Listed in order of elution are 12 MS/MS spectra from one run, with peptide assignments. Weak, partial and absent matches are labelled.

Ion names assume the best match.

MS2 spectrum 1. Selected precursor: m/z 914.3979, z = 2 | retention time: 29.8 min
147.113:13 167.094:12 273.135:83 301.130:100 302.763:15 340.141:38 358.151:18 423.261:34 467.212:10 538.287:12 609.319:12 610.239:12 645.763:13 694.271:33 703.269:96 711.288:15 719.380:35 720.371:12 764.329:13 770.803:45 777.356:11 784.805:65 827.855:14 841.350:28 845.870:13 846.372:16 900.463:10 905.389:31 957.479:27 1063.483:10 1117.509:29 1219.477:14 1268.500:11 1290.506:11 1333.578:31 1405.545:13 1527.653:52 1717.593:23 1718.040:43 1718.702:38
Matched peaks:
y1 +K: 147.113
y3 +YI: 423.261
y4 +D: 538.287
y5 +A: 609.319
y8 +PGH[Carbamidomethyl]: 957.479
y9 +C[Carbamidomethyl]: 1117.509
y11 +TD: 1333.578
y13 +GH: 1527.653
y13 2+: 764.329
y14 2+ +Y: 845.870
b2 +HY: 301.130
b3 +G: 358.151
b6 +HTD: 711.288
b10: 1219.477
b10 2+: 610.239
b11 +A: 1290.506
b11 2+: 645.763
b12 +D: 1405.545
b12 2+: 703.269
b13 2+ +Y: 784.805
b14 2+ +I: 841.350
b3-H2O: 340.141
b12-H2O 2+: 694.271
a2: 273.135
parent-H2O 2+: 905.389
y14 2+ iso1: 846.372
Likeliest peptide: HYGHTDC[Carbamidomethyl]PGH[Carbamidomethyl]ADYIK
Confidence in the match: 0.70

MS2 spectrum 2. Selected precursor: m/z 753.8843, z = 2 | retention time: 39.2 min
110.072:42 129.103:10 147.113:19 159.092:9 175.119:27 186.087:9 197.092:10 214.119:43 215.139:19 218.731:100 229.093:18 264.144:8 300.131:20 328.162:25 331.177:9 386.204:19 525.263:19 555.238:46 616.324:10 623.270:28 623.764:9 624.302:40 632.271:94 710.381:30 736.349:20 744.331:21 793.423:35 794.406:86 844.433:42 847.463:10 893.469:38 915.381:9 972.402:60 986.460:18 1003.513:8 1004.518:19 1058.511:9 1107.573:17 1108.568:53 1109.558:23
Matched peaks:
y1 +K: 147.113
y5: 624.302
y7 +GL: 794.406
y8 +V: 893.469
y10 +SQ: 1108.568
b2 +VN: 214.119
b3 +N: 328.162
y1-H2O: 129.103
y3-H2O: 386.204
y9-NH3: 1004.518
b2-NH3: 197.092
int NNA: 300.131
Likeliest peptide: VNNASQVGLGYQQ[Deamidated]K
Confidence in the match: 0.55
Other possibilities: VNNASQVGLGYQ[Deamidated]QK [0.40]

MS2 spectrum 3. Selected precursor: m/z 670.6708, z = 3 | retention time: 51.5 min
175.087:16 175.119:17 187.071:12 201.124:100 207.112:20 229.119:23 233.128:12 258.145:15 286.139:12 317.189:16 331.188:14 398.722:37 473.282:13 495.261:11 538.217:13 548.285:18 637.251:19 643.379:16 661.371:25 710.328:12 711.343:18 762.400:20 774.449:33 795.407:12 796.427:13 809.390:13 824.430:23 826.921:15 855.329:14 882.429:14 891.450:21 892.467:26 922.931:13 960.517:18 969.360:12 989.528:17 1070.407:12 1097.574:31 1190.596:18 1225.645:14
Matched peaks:
y1 +R: 175.119
y4 +ANL: 473.282
y7 +STL: 774.449
y8 +E[Carbamidomethyl]: 960.517
y9 +H: 1097.574
y10 +Q: 1225.645
y13 2+ +ANI: 762.400
y14 2+ +E: 826.921
y15 2+ +E: 891.450
b2 +DL: 229.119
y15-H2O 2+: 882.429
a2: 201.124
Likeliest peptide: DLEEANIQHE[Carbamidomethyl]STLANLR
Confidence in the match: 0.65
Other possibilities: DLEEANIQH[Carbamidomethyl]ESTLANLR [0.05]

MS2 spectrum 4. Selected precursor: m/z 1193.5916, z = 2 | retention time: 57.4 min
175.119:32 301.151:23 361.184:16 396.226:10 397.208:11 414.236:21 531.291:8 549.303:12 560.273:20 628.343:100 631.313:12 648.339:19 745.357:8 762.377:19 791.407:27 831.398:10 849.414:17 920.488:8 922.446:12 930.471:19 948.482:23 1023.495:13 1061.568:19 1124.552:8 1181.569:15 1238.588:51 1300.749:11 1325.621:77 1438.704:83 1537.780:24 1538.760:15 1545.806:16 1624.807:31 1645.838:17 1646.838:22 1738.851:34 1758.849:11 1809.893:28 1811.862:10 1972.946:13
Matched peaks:
y1 +R: 175.119
y3 +AD: 361.184
y5 +GI: 531.291
y6 +P: 628.343
y7 +Y: 791.407
y8 +M: 922.446
y9 +T: 1023.495
y10 +T: 1124.552
y11 +G: 1181.569
y12 +G: 1238.588
y13 +S: 1325.621
y14 +L: 1438.704
y15 +V: 1537.780
y16 +S: 1624.807
y17 +N: 1738.851
y18 +A: 1809.893
y19 +Y: 1972.946
b2 +[Carbamidomethyl]-KD: 301.151
b3 +L: 414.236
b5 +YA: 648.339
b6 +N: 762.377
b7 +S: 849.414
b8 +V: 948.482
b9 +L: 1061.568
b16: 1758.849
b3-H2O: 396.226
b3-NH3: 397.208
b4-NH3: 560.273
b5-NH3: 631.313
b6-NH3: 745.357
b7-H2O: 831.398
b8-H2O: 930.471
a8: 920.488
Likeliest peptide: [Carbamidomethyl]-KDLYANSVLSGGTTMYPGIADR
Confidence in the match: 0.70

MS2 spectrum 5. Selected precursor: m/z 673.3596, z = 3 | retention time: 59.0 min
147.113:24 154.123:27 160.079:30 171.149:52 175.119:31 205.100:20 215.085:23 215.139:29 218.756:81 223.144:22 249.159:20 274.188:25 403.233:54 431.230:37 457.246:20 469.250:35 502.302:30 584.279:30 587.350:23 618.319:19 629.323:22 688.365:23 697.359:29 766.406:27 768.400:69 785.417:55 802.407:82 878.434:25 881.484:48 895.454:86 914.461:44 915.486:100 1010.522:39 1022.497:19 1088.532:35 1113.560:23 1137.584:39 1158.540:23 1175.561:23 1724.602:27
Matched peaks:
y1 +K: 147.113
y4 +HAN: 469.250
y5 +D: 584.279
y6 +L: 697.359
y7 +A: 768.400
y8 +I: 881.484
y9 +E: 1010.522
b7: 766.406
b8 +E: 895.454
b10 +LE: 1137.584
y11-NH3 2+: 618.319
b8-NH3: 878.434
Likeliest peptide: KLEAD[Dehydrated]INELEIALDHANK
Confidence in the match: 0.30
Other possibilities: KLE[Dehydrated]ADINELEIALDHANK [0.10]

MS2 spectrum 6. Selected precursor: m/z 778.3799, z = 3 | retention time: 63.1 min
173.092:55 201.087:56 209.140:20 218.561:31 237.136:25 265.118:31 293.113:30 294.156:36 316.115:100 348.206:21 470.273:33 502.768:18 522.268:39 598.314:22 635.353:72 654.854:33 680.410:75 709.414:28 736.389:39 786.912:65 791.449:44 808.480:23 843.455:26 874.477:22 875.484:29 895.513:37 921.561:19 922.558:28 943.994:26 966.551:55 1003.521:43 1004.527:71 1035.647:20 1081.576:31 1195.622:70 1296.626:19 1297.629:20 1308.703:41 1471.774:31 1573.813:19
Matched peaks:
y5: 709.414
y6 +V: 808.480
y7 +S: 895.513
y8 +A: 966.551
y9 +D: 1081.576
y10 +N: 1195.622
y10 2+: 598.314
y11 +L: 1308.703
y11 2+: 654.854
y12 +Y: 1471.774
y12 2+: 736.389
y13 2+ +T: 786.912
y14 2+ +L: 843.455
y16 2+ +SN: 943.994
b2 +AE: 201.087
b3 +D: 316.115
y6-NH3: 791.449
a2: 173.092
int TY: 265.118
Likeliest peptide: AEDMSNLTYLNDASVLH[Carbamidomethyl]NLR
Confidence in the match: 0.70

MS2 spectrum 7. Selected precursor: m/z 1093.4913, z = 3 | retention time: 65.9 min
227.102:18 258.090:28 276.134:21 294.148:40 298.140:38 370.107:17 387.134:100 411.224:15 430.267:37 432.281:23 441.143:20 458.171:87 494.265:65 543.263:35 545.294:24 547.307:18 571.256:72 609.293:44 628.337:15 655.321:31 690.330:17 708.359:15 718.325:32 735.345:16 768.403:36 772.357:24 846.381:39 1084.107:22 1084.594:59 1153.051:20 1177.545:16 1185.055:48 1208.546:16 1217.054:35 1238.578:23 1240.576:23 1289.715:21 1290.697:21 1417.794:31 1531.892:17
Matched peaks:
y2 +M[Oxidation]K: 294.148
y4 +SI: 494.265
y5 +N[Deamidated]: 609.293
y6 +Y: 772.357
y10: 1238.578
b2 +C[Carbamidomethyl]P: 258.090
b3 +E: 387.134
y4-CH4SO: 430.267
y5-CH4SO: 545.294
y6-CH4SO: 708.359
Likeliest peptide: C[Carbamidomethyl]PESLFQPSFLGMESC[Carbamidomethyl]GIHETVYN[Deamidated]SIM[Oxidation]K
Confidence in the match: 0.90
PTMs: carbamidomethylation on C1, carbamidomethylation on C16, deamidation on N24 and oxidation on M27
Intensity explained: 31%

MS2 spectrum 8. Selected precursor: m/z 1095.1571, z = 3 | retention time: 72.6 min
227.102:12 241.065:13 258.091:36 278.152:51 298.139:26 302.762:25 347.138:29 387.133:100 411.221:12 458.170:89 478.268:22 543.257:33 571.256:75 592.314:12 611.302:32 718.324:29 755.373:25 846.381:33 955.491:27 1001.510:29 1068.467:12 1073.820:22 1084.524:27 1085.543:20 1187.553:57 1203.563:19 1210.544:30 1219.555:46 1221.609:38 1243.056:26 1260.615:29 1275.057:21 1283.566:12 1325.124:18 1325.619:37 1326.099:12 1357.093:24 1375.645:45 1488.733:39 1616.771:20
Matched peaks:
y2 +MK: 278.152
y4 +SI: 478.268
y5 +N: 592.314
y6 +Y: 755.373
y8 +TV: 955.491
y9 +E: 1084.524
y10 +H: 1221.609
y10 2+: 611.302
y21 2+: 1219.555
y22 2+ +Q: 1283.566
y23 2+ +F: 1357.093
b2 +C[Carbamidomethyl]P: 258.091
b3 +E: 387.133
b4 +A: 458.170
b5 +L: 571.256
b6 +F: 718.324
b7 +Q: 846.381
y10-H2O: 1203.563
y21-H2O 2+: 1210.544
y22-NH3 2+: 1275.057
a5: 543.257
parent-CH4SO 3+: 1073.820
int PE: 227.102
int PEA: 298.139
int PEAL: 411.221
Likeliest peptide: C[Carbamidomethyl]PEALFQPSFLGM[Oxidation]ESC[Carbamidomethyl]GIHETVYNSIMK + a sodium ion in place of a proton (+21.982 Da) (site open)
Confidence in the match: 0.40

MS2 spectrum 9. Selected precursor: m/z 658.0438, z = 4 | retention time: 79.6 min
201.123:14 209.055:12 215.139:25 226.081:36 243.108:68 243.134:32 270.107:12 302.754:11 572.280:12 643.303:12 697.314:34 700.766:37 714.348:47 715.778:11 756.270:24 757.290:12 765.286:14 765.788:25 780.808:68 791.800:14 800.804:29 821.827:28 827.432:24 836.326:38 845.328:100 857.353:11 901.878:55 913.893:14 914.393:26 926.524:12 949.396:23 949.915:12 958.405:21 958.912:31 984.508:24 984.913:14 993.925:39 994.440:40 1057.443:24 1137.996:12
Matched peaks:
y14 2+: 780.808
y15 2+ +E: 845.328
y16 2+ +I: 901.878
y17 2+ +L: 958.405
y18 2+ +A: 993.925
b2 +NQ: 243.108
b6: 643.303
b7 +A: 714.348
b8 +L: 827.432
y15-H2O 2+: 836.326
y17-H2O 2+: 949.396
y17-NH3 2+: 949.915
y18-H2O 2+: 984.913
b2-NH3: 226.081
b7-NH3: 697.314
int LT: 215.139
int IE: 243.134
y17 2+ iso1: 958.912
Likeliest peptide: NQIDTAALIEMLTGKGEEEEEEAA with a calcium ion in place of two protons (+37.947 Da) (unlocalised)
Confidence in the match: 0.40

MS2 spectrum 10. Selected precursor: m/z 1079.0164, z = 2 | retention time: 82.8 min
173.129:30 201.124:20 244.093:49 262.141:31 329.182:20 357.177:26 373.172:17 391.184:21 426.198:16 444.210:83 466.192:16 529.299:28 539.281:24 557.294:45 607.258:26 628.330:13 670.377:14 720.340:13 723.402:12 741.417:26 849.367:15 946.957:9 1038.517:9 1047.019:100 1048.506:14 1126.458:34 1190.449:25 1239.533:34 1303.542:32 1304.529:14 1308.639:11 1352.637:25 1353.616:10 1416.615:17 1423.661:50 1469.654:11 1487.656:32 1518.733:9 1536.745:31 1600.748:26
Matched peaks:
y2 +DK: 262.141
y3 +E: 391.184
y5 +SE: 607.258
y6 +L: 720.340
y10: 1190.449
y11 +L: 1303.542
y12 +I: 1416.615
y13 +A: 1487.656
y14 +I: 1600.748
b2 +SL: 201.124
b3 +Q: 329.182
b4 +D: 444.210
b5 +I: 557.294
b6 +I: 670.377
b7 +A: 741.417
b12: 1308.639
y3-H2O: 373.172
y10-CH4SO: 1126.458
y11-CH4SO: 1239.533
y13-CH4SO: 1423.661
y13-H2O: 1469.654
y14-CH4SO: 1536.745
b4-H2O: 426.198
b5-H2O: 539.281
b7-H2O: 723.402
a2: 173.129
a5: 529.299
parent-CH4SO 2+: 1047.019
int QD: 244.093
int LQD: 357.177
Likeliest peptide: SLQDIIAILGM[Oxidation]DELSEEDK and a sodium ion in place of a proton (+21.982 Da), position not fixed by the fragments
Confidence in the match: 0.90

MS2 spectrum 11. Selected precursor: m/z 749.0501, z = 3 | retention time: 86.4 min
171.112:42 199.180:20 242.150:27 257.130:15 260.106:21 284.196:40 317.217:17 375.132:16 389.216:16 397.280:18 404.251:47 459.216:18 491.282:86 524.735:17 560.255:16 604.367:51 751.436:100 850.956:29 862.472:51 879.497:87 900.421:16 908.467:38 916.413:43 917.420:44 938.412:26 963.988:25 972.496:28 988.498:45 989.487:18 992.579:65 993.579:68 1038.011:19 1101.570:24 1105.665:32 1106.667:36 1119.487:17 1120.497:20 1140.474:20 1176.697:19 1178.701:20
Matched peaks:
y3 +GLK: 317.217
y4 +S: 404.251
y5 +S: 491.282
y6 +I: 604.367
y7 +F: 751.436
y8 +Q: 879.497
y9 +L: 992.579
y10 +L: 1105.665
y11 +A: 1176.697
y17 2+: 908.467
y18 2+ +Q: 972.496
y19 2+ +M: 1038.011
b2 +VA: 171.112
b9: 938.412
b11 +MA: 1140.474
y8-NH3: 862.472
y18-NH3 2+: 963.988
int LQ: 242.150
int MQ: 260.106
int LQF: 389.216
y9 iso1: 993.579
y10 iso1: 1106.667
Likeliest peptide: VAMQDATAQMALLQFISSGLK and a sodium ion in place of a proton (+21.982 Da), position not fixed by the fragments
Confidence in the match: 0.90

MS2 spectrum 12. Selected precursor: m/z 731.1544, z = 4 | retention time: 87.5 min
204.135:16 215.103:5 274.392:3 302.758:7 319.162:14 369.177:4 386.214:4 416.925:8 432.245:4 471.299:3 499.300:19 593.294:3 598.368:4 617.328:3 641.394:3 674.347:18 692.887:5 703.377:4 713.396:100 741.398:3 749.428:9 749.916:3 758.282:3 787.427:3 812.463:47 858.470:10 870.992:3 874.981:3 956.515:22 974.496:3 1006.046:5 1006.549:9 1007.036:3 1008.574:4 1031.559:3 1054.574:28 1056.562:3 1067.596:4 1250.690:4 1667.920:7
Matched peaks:
y2 +GK: 204.135
y3 +D: 319.162
y4 +I: 432.245
y6 +NA: 617.328
y7 +G: 674.347
y8 +L: 787.427
y9 +A: 858.470
y14 2+: 692.887
y15 2+ +L: 749.428
y19 2+: 956.515
y20 2+ +V: 1006.046
y21 2+ +P: 1054.574
y21 3+: 703.377
b4: 386.214
b5 +I: 499.300
b6 +V: 598.368
b7 +D: 713.396
b8 +V: 812.463
b10 +PV: 1008.574
b17 2+: 874.981
b20 2+ +VVD: 1031.559
int VD: 215.103
int PVGD: 369.177
y20 2+ iso1: 1006.549
Likeliest peptide: RTGAIVDVPVGDELLGRVVDALGNAIDGK selected as M+2
Confidence in the match: 0.99
PTMs: none
Intensity explained: 84%

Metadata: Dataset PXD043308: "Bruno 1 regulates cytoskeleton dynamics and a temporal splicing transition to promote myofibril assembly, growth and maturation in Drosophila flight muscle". Species of origin: Drosophila melanogaster. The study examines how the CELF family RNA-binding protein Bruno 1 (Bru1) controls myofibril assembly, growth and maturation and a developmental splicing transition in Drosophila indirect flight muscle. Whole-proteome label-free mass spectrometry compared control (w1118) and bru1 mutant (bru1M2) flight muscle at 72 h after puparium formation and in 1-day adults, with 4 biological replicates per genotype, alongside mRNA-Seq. Sample details: material: flight muscle. The protein sample was treated with trypsin for digestion. Mass spectrometer: Q Exactive HF. Fragmentation method: HCD.